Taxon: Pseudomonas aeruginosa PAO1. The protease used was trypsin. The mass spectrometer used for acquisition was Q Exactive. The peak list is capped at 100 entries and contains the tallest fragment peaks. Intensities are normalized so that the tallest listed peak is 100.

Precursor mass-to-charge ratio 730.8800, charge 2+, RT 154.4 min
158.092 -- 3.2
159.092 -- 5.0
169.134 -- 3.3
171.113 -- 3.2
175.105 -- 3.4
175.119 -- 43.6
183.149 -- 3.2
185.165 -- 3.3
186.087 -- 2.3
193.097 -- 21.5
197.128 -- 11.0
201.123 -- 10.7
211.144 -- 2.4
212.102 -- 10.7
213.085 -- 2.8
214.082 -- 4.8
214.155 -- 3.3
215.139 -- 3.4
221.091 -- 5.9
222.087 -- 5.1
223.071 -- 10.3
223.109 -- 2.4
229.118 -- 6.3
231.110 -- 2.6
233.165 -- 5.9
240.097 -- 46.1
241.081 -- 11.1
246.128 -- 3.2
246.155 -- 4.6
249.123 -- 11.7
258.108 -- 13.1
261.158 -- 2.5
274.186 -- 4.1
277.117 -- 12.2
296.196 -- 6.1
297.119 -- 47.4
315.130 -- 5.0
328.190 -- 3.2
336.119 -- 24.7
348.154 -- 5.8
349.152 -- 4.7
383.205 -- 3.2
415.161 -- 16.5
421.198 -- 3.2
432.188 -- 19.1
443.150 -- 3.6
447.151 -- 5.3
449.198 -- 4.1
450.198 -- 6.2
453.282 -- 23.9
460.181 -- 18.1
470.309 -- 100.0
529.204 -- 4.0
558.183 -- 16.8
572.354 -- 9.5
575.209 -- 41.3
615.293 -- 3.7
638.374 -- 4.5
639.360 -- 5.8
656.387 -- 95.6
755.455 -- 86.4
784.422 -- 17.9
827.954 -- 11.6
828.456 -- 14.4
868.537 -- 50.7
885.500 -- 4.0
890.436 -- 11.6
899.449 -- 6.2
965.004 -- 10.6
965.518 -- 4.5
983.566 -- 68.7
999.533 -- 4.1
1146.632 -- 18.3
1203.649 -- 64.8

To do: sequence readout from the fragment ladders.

With a charge of 2+, the precursor at m/z 730.8800 amounts to 1459.745 Da as a neutral molecule.

y series, C-terminal residue first, counted from water plus a proton (19.018):
y1 175.119: +156.101 = R
y2 274.186: +99.067 = V
y4 470.309: +196.123 = a gap (could be P + V, in either order)
y5 656.387: +186.078 = W
y6 755.455: +99.068 = V
y7 868.537: +113.082 = L/I
y8 983.566: +115.029 = D
y9 1146.632: +163.066 = Y
y10 1203.649: +57.017 = G
Gap between the last y ion and the whole peptide (MH+): 257.10 = a gap (could be A + W, or E + Q, in either order)

b-ion series, N-terminus onward, starting at 1.007 (a proton):
b2 258.108: +257.101 = a gap (could be A + W, or C(+57.02) + P, or E + Q, in either order)
b3 315.130: +57.022 = G

That gives {257.101}GYDLVW{196.123}VR; these steps do not settle the rest. Mass does not tell L from I, so L stands for either.

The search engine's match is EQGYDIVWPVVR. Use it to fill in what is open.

EQ accounts for the 257.101 gap (calc. 257.101).
PV accounts for the 196.123 gap (calc. 196.121).
Peptide mass: 1459.746 Da (calculated).

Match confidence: 0.99
Marked peaks: 470.309: y4; 656.387: y5; 755.455: y6; 983.566: y8; 1203.649: y10; 868.537: y7; 297.119: b3-H2O; 240.097: b2-H2O; 175.119: y1; 575.209: b5-H2O; 336.119: GYD internal; 453.282: y4-NH3; 193.097: GY-CO internal; 1146.632: y9; 460.181: b4-H2O; 258.108: b2; 241.081: b2-NH3; 197.128: PV internal; 201.123: DI-CO internal; 229.118: DI internal; 296.196: PVV internal; 221.091: GY internal; 639.360: y5-NH3; 159.092: imm(W); 315.130: b3; 349.152: QGY internal; 274.186: y2; 169.134: PV-CO internal; 158.092: y1-NH3; 383.205: VWP internal; 186.087: QG internal